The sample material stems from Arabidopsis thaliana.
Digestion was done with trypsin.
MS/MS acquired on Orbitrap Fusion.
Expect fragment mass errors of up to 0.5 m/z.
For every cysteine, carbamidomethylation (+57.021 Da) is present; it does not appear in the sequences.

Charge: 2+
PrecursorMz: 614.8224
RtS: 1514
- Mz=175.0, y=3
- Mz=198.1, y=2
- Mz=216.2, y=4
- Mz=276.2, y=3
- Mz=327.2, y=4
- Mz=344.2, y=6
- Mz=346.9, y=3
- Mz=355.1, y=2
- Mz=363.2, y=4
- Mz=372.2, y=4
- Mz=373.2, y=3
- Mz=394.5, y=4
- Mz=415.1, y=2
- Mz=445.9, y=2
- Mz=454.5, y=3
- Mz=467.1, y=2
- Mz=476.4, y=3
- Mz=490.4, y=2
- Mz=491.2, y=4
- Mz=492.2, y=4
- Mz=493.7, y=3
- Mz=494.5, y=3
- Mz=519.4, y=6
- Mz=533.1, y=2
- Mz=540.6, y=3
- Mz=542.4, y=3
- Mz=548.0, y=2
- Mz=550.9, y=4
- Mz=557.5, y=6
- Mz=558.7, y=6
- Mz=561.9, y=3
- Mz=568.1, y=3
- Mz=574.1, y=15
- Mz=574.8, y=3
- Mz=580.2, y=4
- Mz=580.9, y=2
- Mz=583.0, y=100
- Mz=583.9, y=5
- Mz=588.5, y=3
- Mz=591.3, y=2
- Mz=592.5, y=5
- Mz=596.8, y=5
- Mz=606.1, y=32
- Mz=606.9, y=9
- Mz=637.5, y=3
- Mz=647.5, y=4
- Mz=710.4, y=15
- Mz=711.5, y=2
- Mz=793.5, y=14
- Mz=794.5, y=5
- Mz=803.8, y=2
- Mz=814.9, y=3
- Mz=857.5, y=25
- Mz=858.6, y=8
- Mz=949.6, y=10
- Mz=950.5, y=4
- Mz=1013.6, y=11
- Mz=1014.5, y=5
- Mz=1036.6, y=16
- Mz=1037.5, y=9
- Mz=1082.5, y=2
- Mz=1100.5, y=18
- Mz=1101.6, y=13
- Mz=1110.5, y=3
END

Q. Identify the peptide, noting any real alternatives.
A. KSGVFSM(ox)ISTR
Assignment confidence: 0.99

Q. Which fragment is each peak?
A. 175.0 is y1+, 198.1 is b2-H2O+, 216.2 is b2+, 276.2 is y2+, 344.2 is a4+, 363.2 is y3+, 372.2 is b4+, 476.4 is y4+, 519.4 is b5+, 606.1 is parent-H2O++, 710.4 is y6+, 711.5 is y6+ iso1, 857.5 is y7+, 858.6 is y7+ iso1, 1013.6 is y9+, 1014.5 is y9+ iso1, 1036.6 is b10-H2O+, 1082.5 is y10-H2O+, 1100.5 is y10+, 1101.6 is y10+ iso1